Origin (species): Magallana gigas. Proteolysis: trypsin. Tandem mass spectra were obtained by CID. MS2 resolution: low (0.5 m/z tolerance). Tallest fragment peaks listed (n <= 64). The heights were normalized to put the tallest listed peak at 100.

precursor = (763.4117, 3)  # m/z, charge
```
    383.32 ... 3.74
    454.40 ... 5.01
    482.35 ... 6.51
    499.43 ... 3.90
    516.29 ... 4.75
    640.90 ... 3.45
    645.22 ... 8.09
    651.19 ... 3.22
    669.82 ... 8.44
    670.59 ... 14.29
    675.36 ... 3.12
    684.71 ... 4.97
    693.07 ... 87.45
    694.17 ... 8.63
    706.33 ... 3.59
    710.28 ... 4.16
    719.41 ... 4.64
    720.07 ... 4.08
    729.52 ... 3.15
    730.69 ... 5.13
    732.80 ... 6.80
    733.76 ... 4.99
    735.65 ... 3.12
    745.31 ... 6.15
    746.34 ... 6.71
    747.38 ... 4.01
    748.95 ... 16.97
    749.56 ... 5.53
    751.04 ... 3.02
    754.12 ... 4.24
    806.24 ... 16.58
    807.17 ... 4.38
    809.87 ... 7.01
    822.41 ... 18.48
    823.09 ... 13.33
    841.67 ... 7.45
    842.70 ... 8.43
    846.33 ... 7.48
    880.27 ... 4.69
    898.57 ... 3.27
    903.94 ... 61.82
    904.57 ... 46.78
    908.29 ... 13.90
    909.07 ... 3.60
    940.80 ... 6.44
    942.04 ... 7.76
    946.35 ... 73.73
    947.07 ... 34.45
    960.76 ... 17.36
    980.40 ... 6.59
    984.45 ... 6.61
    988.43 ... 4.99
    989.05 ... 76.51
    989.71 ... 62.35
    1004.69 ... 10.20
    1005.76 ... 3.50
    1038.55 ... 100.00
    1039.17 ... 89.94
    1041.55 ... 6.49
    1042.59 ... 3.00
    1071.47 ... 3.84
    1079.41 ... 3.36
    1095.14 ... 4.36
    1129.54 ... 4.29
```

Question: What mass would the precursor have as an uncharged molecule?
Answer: Neutral mass: 2287.213 Da; formula: (m/z − 1.00728) × 3.

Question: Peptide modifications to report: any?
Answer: No, nothing to report.

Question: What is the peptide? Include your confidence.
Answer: VLVGLYEEPEKPNNALDFLK
P(correct): 99%

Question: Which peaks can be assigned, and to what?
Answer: 1038.55 y18 2+, 693.07 y18 3+ or y12 2+, 989.05 y17 2+, 903.94 y15 2+, 822.41 y14 2+, 960.76 y16 2+, 748.95 y13-H2O 2+, 645.22 y11 2+ or b6, 482.35 b5, 1095.14 y19 2+, 1129.54 b10, 706.33 y6

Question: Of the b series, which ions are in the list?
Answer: b5 and b10.

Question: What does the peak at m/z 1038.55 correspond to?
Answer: The peak at m/z 1038.55 is y18 2+: the last 18 residues (VGLYEEPEKPNNALDFLK), charge 2+.